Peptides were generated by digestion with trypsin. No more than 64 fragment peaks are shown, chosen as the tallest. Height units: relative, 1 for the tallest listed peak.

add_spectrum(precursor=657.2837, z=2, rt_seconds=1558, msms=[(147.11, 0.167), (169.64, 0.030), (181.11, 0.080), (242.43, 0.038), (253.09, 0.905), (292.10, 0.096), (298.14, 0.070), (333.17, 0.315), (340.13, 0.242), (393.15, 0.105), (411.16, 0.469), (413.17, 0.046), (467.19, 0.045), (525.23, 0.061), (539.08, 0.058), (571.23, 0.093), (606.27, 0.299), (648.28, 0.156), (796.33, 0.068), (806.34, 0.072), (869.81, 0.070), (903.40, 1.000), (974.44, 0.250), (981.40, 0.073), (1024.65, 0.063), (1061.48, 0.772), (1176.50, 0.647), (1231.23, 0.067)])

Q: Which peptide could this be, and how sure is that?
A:
  HDSAPAESADGEK (confidence 0.99)

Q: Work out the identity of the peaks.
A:
mz,ion
903.40,y9
253.09,b2
1061.48,y11
1176.50,y12
411.16,b4
333.17,y3
606.27,y6
974.44,y10
340.13,b3
147.11,y1
648.28,prec-H2O++
393.15,b4-H2O
571.23,internal-PAESAD
981.40,b10
806.34,y8
298.14,internal-PAE

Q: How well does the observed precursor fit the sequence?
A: The calculated m/z comes out at 657.2838, for an error of -0.2 ppm.

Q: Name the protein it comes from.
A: Protein WVD2-like 5 (WDL5, Q94C48), residues 153 to 165; the same sequence is also encoded elsewhere (other genes: 2).

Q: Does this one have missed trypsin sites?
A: No site was missed.